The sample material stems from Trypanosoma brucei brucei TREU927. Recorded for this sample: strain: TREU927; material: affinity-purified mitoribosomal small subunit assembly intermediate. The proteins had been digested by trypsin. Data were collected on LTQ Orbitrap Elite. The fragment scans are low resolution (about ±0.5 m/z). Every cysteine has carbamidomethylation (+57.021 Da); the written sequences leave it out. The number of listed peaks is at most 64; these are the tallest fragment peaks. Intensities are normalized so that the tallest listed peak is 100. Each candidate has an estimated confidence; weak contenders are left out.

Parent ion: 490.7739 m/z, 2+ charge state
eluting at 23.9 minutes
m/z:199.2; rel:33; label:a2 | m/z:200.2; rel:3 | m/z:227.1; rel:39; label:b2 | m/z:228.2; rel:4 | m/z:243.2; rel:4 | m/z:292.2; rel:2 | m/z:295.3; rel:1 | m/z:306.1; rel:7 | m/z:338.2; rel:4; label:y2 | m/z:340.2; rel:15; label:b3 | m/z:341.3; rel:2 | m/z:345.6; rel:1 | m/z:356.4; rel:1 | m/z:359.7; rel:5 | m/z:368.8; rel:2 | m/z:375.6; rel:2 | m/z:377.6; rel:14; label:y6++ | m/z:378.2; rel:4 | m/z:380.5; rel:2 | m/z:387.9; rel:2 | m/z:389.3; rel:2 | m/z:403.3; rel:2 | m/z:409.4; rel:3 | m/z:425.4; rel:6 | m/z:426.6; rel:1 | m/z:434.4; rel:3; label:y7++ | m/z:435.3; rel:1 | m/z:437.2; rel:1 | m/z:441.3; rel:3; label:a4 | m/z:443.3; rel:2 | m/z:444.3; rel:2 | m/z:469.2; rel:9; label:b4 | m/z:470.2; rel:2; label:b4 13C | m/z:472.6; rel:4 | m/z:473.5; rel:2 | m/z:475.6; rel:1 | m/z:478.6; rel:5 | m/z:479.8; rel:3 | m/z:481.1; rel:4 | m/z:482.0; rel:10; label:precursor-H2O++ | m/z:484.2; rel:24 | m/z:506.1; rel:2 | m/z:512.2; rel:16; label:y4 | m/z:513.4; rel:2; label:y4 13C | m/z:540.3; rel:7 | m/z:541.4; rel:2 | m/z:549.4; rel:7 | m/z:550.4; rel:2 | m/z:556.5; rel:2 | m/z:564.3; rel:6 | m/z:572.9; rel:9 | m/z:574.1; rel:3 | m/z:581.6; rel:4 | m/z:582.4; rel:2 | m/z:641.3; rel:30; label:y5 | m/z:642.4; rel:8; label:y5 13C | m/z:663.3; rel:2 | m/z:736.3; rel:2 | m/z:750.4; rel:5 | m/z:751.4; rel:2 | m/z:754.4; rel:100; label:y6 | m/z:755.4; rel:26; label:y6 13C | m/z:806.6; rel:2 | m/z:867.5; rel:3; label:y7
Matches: {"LLLESSYR": "very strong"}
Mods: none; Chemical formula: C44H73N11O14; Theoretical neutral mass: 979.5338 Da; Precursor mass error: -0.6 ppm; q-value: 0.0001; Taxon: Trypanosoma brucei; Neutral mass: 979.533 Da